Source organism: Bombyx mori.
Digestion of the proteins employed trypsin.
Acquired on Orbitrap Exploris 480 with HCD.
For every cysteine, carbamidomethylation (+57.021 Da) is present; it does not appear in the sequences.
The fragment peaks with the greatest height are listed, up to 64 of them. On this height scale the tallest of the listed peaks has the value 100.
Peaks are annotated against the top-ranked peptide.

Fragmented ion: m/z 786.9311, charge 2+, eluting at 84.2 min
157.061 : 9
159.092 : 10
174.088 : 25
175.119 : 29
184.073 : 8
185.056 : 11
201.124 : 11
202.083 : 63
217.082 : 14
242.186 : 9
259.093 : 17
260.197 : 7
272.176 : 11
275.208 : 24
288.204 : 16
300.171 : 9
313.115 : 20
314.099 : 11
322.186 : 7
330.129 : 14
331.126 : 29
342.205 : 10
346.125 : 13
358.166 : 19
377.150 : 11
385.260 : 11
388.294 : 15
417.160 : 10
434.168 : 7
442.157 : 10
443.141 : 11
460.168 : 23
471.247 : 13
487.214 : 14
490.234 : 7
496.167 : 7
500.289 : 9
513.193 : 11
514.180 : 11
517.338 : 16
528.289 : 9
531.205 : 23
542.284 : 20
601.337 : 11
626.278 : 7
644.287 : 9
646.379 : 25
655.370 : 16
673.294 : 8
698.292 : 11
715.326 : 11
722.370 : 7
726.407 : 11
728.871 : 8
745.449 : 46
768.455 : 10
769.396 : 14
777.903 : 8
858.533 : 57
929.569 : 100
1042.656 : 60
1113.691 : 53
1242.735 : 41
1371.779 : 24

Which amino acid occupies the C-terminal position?
Lysine, symbol K.

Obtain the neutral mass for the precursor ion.
Result 1571.848 Da; calc: (m/z − 1.00728) × 2.

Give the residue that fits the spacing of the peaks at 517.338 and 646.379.
A residue mass of 129.043, that of glutamate (E), matches the observed gap of 129.041.

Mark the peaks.
174.088: a2+; 184.073: b2-H2O+; 185.056: b2-NH3+; 202.083: b2+; 217.082: internal SE; 242.186: internal IK; 259.093: internal EE; 275.208: y2+; 313.115: b3-H2O+; 314.099: b3-NH3+; 330.129: internal EEA; 331.126: b3+; 342.205: internal IVE; 346.125: internal SEE; 388.294: y3+; 417.160: internal SEEA; 442.157: b4-H2O+; 443.141: b4-NH3+; 460.168: b4+; 471.247: internal IVEE; 513.193: b5-H2O+; 514.180: b5-NH3+; 517.338: y4+; 531.205: b5+; 626.278: b6-H2O+; 644.287: b6+; 646.379: y5+; 715.326: b7+; 745.449: y6+; 858.533: y7+; 929.569: y8+; 1042.656: y9+; 1113.691: y10+; 1242.735: y11+; 1371.779: y12+

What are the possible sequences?
NSEEALAIVEEIKK
Probability correct: 0.99
Also possible: nothing close

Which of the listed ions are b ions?
b2, b3, b4, b5, b6 and b7.

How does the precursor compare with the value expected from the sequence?
Compared with the calculated m/z (786.9276), the error amounts to +4.4 ppm.

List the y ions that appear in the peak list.
y2, y3, y4, y5, y6, y7, y8, y9, y10, y11 and y12.